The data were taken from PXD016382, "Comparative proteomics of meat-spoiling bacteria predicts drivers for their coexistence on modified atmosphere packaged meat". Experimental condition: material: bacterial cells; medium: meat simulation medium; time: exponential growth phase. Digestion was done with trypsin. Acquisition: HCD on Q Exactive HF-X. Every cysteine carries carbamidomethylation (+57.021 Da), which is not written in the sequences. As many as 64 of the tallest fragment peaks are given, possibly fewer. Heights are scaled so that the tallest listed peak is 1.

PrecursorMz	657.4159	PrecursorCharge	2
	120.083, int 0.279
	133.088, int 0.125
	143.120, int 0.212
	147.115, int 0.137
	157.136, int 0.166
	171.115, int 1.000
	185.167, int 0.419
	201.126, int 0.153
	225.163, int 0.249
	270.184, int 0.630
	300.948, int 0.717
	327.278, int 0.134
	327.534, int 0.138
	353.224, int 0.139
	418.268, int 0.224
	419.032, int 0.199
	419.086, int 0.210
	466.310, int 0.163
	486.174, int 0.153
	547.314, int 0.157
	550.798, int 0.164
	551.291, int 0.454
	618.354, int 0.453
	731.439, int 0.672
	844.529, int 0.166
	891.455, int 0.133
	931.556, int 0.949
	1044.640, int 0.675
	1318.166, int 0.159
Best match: VAVLSILAETLGK
Certainty: 0.99
PTMs: none | Neutral mass: 1312.817 Da | Cleavage: one end was not made by the enzyme | Stretches of unproven order: V1-A2, T10-G12
Annotation: b2+ 171.115; y9+ 931.556; y10+ 1044.640; y7+ 731.439; b3+ 270.184; y6+ 618.354; y4+ 418.268; a2+ 143.120; y8+ 844.529; y5+ 547.314; int LS 201.126; y1+ 147.115